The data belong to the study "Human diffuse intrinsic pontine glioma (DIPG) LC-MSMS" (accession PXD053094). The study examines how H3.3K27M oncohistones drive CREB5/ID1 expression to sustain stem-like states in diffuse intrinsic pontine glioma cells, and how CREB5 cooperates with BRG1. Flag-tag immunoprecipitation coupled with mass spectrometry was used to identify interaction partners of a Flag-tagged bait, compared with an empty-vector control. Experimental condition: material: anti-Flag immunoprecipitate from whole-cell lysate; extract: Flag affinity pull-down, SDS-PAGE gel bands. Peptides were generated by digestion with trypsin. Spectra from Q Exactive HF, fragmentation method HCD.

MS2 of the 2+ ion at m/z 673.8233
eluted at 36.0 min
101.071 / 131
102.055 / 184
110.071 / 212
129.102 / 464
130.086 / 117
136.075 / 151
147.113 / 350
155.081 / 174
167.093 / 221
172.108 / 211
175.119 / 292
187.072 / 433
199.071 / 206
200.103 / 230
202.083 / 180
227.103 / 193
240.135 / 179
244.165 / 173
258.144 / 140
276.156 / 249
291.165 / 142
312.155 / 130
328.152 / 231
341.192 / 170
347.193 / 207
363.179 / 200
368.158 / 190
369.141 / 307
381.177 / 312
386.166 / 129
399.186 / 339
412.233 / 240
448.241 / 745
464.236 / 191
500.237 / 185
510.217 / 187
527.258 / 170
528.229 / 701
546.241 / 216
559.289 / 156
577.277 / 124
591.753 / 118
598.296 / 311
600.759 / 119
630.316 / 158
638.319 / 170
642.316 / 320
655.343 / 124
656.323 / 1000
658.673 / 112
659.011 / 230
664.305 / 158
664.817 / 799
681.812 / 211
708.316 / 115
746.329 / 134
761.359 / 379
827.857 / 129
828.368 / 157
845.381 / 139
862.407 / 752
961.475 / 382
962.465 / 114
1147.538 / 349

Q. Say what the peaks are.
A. a1 at 101.071; immonium E at 102.055; immonium H at 110.071; immonium Y at 136.075; a2 at 172.108; b2 at 200.103; y3 at 341.192; b4-H2O at 368.158; b4-NH3 at 369.141; b4 at 386.166; y4 at 412.233; y5 at 527.258; y6 at 598.296; p-H2O 2+ at 664.817; y7 at 761.359; y8-NH3 at 845.381; y8 at 862.407; y9 at 961.475; y11 at 1147.538

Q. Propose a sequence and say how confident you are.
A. QAGEVTYADAHKG (0.99)

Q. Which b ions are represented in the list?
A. b2 and b4.

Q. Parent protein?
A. Serine/arginine-rich splicing factor 4 (SRSF4, Q08170), residues 126 to 138.

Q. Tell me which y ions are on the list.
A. y3, y4, y5, y6, y7, y8, y9 and y11.

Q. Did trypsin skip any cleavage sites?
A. 1 altogether: after K12.